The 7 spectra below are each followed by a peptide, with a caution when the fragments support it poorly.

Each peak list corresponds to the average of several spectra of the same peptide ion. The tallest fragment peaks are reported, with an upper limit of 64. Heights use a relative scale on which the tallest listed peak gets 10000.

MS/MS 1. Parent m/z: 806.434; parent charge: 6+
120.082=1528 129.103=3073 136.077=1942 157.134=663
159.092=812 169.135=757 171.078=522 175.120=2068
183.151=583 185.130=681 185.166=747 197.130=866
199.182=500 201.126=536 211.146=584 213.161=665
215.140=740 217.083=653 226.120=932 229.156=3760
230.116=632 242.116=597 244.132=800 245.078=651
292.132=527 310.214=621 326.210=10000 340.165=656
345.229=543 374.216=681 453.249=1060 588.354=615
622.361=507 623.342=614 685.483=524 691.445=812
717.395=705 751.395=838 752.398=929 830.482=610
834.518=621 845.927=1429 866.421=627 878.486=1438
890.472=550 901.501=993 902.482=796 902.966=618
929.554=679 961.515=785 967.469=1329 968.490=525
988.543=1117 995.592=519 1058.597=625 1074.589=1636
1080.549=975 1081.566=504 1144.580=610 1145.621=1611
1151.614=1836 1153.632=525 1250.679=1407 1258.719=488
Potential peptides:
1) KAVVAAVDALGLLEEIKPHDLTVPYGDRGGVVIEPMLTDQWYVR, probability 60%
Fragment assignments: 175.120 y1+; 136.077 immonium Y; 967.469 y7+; 1080.549 y8+; 751.395 y5+; 159.092 immonium W; 866.421 y6+; 623.342 y4+; 995.592 b11+; 1081.566 y8+ M+1

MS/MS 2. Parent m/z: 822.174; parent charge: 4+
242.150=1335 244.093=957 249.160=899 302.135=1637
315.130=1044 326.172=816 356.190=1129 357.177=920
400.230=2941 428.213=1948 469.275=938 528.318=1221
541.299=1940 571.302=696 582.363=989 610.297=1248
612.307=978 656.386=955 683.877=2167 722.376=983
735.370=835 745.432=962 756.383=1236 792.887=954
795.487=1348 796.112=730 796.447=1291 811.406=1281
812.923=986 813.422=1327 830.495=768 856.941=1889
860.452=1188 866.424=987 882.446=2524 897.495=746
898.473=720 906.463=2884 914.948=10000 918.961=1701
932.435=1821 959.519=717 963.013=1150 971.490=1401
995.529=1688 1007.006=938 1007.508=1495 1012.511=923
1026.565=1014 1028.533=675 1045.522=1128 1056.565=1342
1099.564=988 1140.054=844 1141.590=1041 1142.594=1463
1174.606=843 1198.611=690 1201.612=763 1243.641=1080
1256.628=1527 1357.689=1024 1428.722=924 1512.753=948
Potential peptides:
1) IQNLLYDVSQVAIPFDNVDDEQIQKPQR, probability 99%
Order taken from the database: I1-Q2, S9-Q10, N17-V18, E21-I23, P26-R28
Fragment assignments: 914.948 y15++; 400.230 y3+; 302.135 int DVS; 1256.628 y10+; 1007.508 y17++ M+1; 1142.594 y9+ M+1; 971.490 y16++; 242.150 b2+; 610.297 y15+++; 528.318 y4+; 860.452 b7+; 356.190 b3+; 1141.590 y9+; 1026.565 y8+; 582.363 b5+; 866.424 y14++; 745.432 b6+; 656.386 y5+; 792.887 y13++; 469.275 b4+; 1007.006 y17++; 1174.606 b10+; 735.370 y12++; 959.519 b8+; 571.302 y9++; 1028.533 b9-H2O+

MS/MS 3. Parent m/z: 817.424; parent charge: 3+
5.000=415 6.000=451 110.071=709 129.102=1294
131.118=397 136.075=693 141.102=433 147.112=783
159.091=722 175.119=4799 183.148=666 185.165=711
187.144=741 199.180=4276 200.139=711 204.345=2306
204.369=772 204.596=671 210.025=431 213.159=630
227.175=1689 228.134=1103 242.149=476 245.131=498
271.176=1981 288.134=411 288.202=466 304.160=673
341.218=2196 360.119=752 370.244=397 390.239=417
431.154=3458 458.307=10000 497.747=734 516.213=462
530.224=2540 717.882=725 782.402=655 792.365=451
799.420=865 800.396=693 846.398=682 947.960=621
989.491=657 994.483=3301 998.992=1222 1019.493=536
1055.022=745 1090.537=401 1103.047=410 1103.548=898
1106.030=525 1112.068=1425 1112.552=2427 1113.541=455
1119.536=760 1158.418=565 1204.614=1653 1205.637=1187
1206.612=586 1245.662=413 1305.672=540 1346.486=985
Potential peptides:
1) IIN[Deamidated]ITSVHEHTPLPDASAYTAAK, probability 90%
Order taken from the database: I4-T5, S6-H10, P12-L13, P14-D15, A16-Y19, T20-A22
Fragment assignments: 199.180 a2+; 994.483 y10+; 1112.552 y21++; 271.176 y3-H2O+; 227.175 b2+; 1204.614 y12+; 129.102 y1-H2O+; 1205.637 y12+ M+1; 1103.548 y21-H2O++; 147.112 y1+; 1055.022 y20++; 497.747 y10++; 200.139 y2-H2O+; 110.071 immonium H; 136.075 immonium Y; 846.398 y16-NH3++; 304.160 y6-NH3++; 989.491 y19-H2O++; 782.402 y8+; 947.960 y18++; 1305.672 y13+; 390.239 y4+; 1090.537 y11-NH3+

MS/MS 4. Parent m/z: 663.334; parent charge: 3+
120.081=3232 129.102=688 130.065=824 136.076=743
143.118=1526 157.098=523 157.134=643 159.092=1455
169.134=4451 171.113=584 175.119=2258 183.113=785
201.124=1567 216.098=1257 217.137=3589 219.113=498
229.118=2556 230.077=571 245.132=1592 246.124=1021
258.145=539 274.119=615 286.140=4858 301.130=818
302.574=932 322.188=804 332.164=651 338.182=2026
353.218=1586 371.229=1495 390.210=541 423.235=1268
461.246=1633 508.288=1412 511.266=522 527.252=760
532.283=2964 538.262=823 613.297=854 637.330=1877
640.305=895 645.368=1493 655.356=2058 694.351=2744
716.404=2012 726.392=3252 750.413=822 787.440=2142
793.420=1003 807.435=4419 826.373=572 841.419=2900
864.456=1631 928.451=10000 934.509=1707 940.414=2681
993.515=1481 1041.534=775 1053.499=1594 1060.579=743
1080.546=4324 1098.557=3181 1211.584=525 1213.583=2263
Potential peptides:
1) HYPLEADN[Deamidated]IFAAIAATNR, probability 99%
Order taken from the database: H1-Y2, P3-L4, A6-D7, N8-I9, T16-N17
Fragment assignments: 120.081 immonium F; 532.283 y5+; 841.419 b16-H2O++; 175.119 y1+; 787.440 y8+; 716.404 y7+; 934.509 y9+; 461.246 y4+; 645.368 y6+; 640.305 b5+; 301.130 b2+; 136.076 immonium Y; 826.373 b7+; 390.210 y3+; 511.266 b4+

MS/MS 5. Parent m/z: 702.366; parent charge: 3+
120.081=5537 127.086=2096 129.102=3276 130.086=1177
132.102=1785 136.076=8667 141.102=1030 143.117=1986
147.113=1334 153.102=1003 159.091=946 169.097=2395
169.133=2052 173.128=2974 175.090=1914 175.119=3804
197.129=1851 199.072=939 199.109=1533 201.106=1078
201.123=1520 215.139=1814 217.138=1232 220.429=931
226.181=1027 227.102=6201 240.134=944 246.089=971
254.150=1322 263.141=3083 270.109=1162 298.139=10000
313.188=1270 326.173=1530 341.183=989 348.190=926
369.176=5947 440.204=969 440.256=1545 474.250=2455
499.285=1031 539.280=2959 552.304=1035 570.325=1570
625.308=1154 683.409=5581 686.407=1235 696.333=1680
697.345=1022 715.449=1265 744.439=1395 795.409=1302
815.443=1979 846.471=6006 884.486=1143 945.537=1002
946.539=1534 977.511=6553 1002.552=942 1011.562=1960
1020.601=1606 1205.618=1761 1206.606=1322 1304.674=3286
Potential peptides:
1) KGDVVAIYMPMVPEAAVAML, probability 90%
Order taken from the database: K1-V5, P10-V12, P13-A18
Fragment assignments: 298.139 int PEA; 136.076 immonium Y; 977.511 b9+; 846.471 b8+; 369.176 int PEAA; 683.409 b7+; 1304.674 b12+; 263.141 y2+; 539.280 int PEAAVA; 169.097 b2-NH3+; 132.102 y1+; 570.325 b6+; 326.173 int VPE; 313.188 int AAVA; 625.308 int PMVPEA; 499.285 b5+; 348.190 int AIY

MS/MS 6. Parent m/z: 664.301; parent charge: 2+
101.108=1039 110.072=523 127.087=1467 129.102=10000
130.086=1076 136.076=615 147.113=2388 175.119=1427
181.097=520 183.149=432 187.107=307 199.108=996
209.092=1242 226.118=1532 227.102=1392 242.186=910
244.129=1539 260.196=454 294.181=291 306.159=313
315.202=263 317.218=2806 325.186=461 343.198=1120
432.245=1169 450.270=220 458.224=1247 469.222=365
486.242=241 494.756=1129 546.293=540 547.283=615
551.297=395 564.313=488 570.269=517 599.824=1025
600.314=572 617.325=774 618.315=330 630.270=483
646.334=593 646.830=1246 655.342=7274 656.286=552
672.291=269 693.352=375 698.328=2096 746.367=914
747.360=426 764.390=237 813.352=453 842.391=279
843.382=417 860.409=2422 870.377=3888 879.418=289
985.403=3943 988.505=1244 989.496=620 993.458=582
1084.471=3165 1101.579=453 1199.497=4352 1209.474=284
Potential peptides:
1) KDVDGDQTYMR, probability 99%
Order taken from the database: none
Fragment assignments: 1199.497 y10+; 985.403 y8+; 870.377 y7+; 1084.471 y9+; 698.328 y5+; 244.129 b2+; 226.118 b2-H2O+; 175.119 y1+; 227.102 b2-NH3+; 458.224 b4+; 343.198 b3+; 101.108 a1+; 136.076 immonium Y; 570.269 y4+; 630.270 b6+; 325.186 b3-H2O+; 813.352 y6+; 469.222 y3+; 306.159 y2+; 315.202 a3+

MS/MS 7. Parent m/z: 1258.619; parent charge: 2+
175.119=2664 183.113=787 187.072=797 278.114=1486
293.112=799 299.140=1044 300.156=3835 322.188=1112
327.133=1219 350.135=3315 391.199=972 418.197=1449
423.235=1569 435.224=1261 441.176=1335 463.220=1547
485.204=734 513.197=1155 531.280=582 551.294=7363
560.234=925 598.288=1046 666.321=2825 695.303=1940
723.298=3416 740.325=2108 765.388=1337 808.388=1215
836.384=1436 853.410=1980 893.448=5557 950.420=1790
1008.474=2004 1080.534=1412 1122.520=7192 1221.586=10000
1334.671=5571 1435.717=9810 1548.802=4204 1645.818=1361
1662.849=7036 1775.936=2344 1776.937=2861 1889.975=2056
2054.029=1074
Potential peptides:
1) IGEYYNLN[Deamidated]LTIVNDQVDQTFR, probability 80%
2) IGEYYN[Deamidated]LNLTIVNDQVDQTFR, probability 15%
Fragment assignments (first sequence): 1221.586 y10+; 1435.717 y12+; 551.294 y4+; 1122.520 y9+; 1334.671 y11+; 893.448 y7+; 1548.802 y13+; 300.156 b3+; 723.298 b6-NH3+; 350.135 int GEY; 666.321 y5+; 175.119 y1+; 740.325 b6+; 1008.474 y8+; 853.410 b7+; 950.420 b8-H2O+; 423.235 y3+; 463.220 b4+; 278.114 int YN; 836.384 b7-NH3+; 1645.818 y14-H2O+; 765.388 y6+; 441.176 int YYN; 435.224 a4+; 327.133 int YY; 513.197 int GEYY; 322.188 y2+; 2054.029 y17+; 299.140 int YY-CO; 391.199 int YNL; 293.112 int EY; 187.072 int GE

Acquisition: Sample: Escherichia coli. Fragmented by HCD.